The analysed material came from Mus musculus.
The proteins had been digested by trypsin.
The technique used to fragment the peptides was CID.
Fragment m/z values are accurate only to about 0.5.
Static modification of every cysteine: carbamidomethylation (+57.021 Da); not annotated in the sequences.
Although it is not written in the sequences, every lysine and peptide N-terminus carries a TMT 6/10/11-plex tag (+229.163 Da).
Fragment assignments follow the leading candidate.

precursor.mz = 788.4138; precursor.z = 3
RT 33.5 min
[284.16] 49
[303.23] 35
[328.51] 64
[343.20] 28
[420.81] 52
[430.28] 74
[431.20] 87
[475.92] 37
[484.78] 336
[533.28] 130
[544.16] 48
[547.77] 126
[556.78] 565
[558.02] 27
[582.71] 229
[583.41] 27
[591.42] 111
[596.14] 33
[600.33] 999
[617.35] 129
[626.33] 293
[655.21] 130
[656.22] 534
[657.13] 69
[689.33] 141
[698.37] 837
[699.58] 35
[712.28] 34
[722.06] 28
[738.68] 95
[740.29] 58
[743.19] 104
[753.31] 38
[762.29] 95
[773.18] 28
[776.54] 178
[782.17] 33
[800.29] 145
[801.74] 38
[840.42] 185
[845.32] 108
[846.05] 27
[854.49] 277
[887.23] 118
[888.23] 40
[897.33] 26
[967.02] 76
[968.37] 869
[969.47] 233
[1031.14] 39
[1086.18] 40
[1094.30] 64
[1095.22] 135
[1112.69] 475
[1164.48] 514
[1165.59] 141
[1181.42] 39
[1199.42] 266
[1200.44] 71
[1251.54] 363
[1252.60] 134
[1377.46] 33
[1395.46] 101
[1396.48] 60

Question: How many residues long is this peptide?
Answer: The peptide is 20 residues long.

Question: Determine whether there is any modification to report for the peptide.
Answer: Nope.

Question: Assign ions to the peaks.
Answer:
328.51	y5^2
343.20	b1
430.28	b2
431.20	y3
484.78	b7^2
533.28	b8^2
547.77	y10-18^2
556.78	y10^2
582.71	b9^2
600.33	y11^2
617.35	b10-18^2
626.33	b10^2
655.21	b4
656.22	y5
657.13	y5 isotope
689.33	y13-18^2
698.37	y13^2
712.28	b5
738.68	b12^2
743.19	y6
753.31	y14-18^2
762.29	y14^2
800.29	y7
840.42	b6
845.32	b15-18^2
854.49	b15^2
887.23	y8
888.23	y8 isotope
967.02	b17^2
968.37	b7
969.47	b7 isotope
1031.14	b18^2
1095.22	b19^2
1164.48	b9
1165.59	b9 isotope
1181.42	y11-18
1199.42	y11
1200.44	y11 isotope
1251.54	b10
1252.60	b10 isotope
1395.46	y13
1396.48	y13 isotope

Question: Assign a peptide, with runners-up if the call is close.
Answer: LSPQGQQPVSPQSGSPQQQR [0.99]

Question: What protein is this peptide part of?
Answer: Synapsin-3 (Syn3, Q8JZP2), residues 460 to 479.

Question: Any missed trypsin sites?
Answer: No missed cleavages.